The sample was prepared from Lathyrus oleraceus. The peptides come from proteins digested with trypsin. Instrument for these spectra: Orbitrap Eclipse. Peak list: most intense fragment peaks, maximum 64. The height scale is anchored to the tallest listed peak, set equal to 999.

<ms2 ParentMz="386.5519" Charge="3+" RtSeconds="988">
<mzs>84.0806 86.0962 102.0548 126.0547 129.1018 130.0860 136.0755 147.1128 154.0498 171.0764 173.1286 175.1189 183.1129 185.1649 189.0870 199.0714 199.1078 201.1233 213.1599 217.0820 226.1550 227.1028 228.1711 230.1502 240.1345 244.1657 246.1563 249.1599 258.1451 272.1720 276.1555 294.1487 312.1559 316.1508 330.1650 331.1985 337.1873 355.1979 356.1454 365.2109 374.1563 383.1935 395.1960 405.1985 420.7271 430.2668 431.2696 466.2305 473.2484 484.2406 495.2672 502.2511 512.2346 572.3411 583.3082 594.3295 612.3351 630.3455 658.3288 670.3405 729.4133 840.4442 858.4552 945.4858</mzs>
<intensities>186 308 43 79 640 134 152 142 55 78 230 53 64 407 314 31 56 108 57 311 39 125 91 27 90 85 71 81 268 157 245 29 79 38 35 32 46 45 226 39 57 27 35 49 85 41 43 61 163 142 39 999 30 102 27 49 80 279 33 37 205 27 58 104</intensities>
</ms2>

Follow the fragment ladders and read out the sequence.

Precursor (3+) at m/z 386.5519: neutral mass 1156.634 Da.

The y series is read from the C-terminus and starts from water plus a proton (19.018):
y1 147.1128: +128.0950 = K
y2 276.1555: +129.0427 = E
y3 405.1985: +129.0430 = E
y4 502.2511: +97.0526 = P
y5 630.3455: +128.0944 = K
y6 729.4133: +99.0678 = V
y7 858.4552: +129.0419 = E
y8 945.4858: +87.0306 = S
Final y -> MH+: 212.16 = a gap that may be L/I + V (this step gives no order)

These singly charged ions give only part of the sequence: (212.16 Da)SEVKPEEK.

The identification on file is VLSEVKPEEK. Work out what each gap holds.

- VL: calculated 212.152, observed 212.16
Calculated mass 1156.634 Da; observed 1156.634 Da.

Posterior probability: 99%
Fragment ions: 147.1128 [y1] | 276.1555 [y2] | 405.1985 [y3] | 502.2511 [y4] | 630.3455 [y5] | 729.4133 [y6] | 365.2109 [y6^2] | 858.4552 [y7] | 945.4858 [y8] | 473.2484 [y8^2] | 213.1599 [b2] | 129.1018 [y1-18] | 130.0860 [y1-17] | 258.1451 [y2-18] | 484.2406 [y4-18] | 612.3351 [y5-18] | 840.4442 [y7-18] | 420.7271 [y7-18^2] | 185.1649 [a2] | 173.1286 [int LS-28] | 183.1129 [int LS-18] | 189.0870 [int SE-28] | 199.0714 [int SE-18] | 199.1078 [int PE-28] | 201.1233 [int LS] | 217.0820 [int SE] | 226.1550 [int KP] | 227.1028 [int PE] | 228.1711 [int VK] | 312.1559 [int LSE-18] | 316.1508 [int SEV] | 330.1650 [int LSE] | 337.1873 [int KPE-18] | 355.1979 [int KPE] | 356.1454 [int PEE] | 84.0806 [imm(K-17)] | 86.0962 [imm(L/I)] | 102.0548 [imm(E)]